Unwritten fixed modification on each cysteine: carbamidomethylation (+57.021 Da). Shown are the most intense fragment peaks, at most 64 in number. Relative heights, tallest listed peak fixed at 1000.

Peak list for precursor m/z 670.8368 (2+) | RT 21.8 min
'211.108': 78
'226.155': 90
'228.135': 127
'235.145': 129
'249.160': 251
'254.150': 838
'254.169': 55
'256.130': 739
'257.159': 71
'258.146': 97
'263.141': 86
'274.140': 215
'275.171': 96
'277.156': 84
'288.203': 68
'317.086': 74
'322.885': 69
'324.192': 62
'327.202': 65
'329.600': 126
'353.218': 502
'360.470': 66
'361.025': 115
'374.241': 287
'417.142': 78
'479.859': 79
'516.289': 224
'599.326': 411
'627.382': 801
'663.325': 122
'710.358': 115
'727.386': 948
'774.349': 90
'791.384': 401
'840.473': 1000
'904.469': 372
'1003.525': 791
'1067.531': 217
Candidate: SSVYLQM[Oxidation]NNLR (99%)
Modifications: oxidation on M7 | Formula: C56H93N17O19S | Calculated mass: 1339.6554 Da | Mass error: +2.7 ppm | Measured neutral mass: 1339.659 Da | Order not shown by the fragments: S1-V3, L10-R11
Fragment ions: 256.130 -> b3-H2O, 274.140 -> b3, 288.203 -> y2, 516.289 -> y4, 599.326 -> y5-CH4SO, 663.325 -> y5, 727.386 -> y6-CH4SO, 791.384 -> y6, 840.473 -> y7-CH4SO, 904.469 -> y7, 1067.531 -> y8

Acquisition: For digestion, trypsin was used. How were the spectra acquired? On Q Exactive, using HCD.